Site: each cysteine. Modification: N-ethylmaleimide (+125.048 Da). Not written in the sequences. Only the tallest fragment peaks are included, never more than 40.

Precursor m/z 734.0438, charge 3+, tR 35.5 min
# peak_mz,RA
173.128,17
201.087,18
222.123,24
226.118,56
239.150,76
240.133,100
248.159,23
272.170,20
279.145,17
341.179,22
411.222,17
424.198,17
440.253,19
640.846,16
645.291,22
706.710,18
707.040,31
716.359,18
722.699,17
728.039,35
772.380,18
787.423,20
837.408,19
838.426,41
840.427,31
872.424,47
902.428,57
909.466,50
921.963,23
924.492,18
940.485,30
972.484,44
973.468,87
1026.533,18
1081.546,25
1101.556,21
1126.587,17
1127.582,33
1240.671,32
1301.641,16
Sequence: QKTVAELEAEKAGTVSM[Oxidation]YTK, very strong, 99%
Elemental formula: C94H158N24O34S
Explained intensity: 68%
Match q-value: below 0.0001
Protein: proton-translocating NAD(P)(+) transhydrogenase (Nnt, A0A8I6A0P0)
Taxon: Rattus norvegicus
Precursor neutral mass: 2199.110 Da
Peak annotations:
248.159 → y2 +TK
411.222 → y3 +Y
645.291 → y5 +SM[Oxidation]
902.428 → y8 +GTV
973.468 → y9 +A
1101.556 → y10 +K
1301.641 → y12 +AE
772.380 → y14^2 +LE
872.424 → y16^2 +AE
921.963 → y17^2 +V
972.484 → y18^2 +T
838.426 → y8-64
909.466 → y9-64
840.427 → y16-64^2
940.485 → y18-64^2
239.150 → b2-18
240.133 → b2-17
341.179 → b3-17
440.253 → b4-17
1081.546 → b10-18
640.846 → b12-18^2
728.039 → prec-18^3
201.087 → int. AE

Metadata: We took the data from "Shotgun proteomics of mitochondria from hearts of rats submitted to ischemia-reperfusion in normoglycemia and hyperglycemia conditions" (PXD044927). Species of origin: Rattus norvegicus. Study of how hyperglycemia affects heart sensitivity to ischemia-reperfusion. Isolated rat hearts were perfused ex vivo with normoglycemic or hyperglycemic Krebs-Henseleit buffer and submitted to ischemia-reperfusion, and cardiac mitochondria were analysed by label-free shotgun proteomics. Mitochondria isolated from perfused hearts; proteins briefly run into SDS-PAGE, single band excised, trypsin digested; label-free LC-MS/MS on Q Exactive HF. Recorded for this sample: material: cardiac mitochondria; treatment: ex vivo ischemia-reperfusion; medium: hyperglycemic Krebs-Henseleit buffer. Enzymatic digestion was performed using trypsin. Spectra from Q Exactive HF.